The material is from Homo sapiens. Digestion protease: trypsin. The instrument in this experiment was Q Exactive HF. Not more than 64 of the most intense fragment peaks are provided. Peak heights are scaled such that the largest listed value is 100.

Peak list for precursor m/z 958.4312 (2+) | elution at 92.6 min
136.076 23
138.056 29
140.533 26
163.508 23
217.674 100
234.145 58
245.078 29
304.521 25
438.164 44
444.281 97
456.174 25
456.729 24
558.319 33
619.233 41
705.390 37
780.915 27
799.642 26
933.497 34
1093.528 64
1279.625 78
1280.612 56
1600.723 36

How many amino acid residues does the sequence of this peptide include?
Residues: 16.

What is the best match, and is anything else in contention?
EDAGTYWC(cam)EVFNPISK - secure, 99%

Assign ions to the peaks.
234.145 y(2), 444.281 y(4), 558.319 y(5), 705.390 y(6), 933.497 y(8), 1093.528 y(9), 1279.625 y(10), 1600.723 y(13), 245.078 b(2), 456.174 b(5)-H2O, 619.233 b(6)-H2O, 136.076 imm. Y

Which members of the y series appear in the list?
y2, y4, y5, y6, y8, y9, y10 and y13.

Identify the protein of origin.
Cell adhesion molecule CEACAM1 (CEACAM1, P13688), residues 389 to 404.

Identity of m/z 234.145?
The m/z 234.145 peak is y(2), meaning the last 2 residues (SK), charge 1+.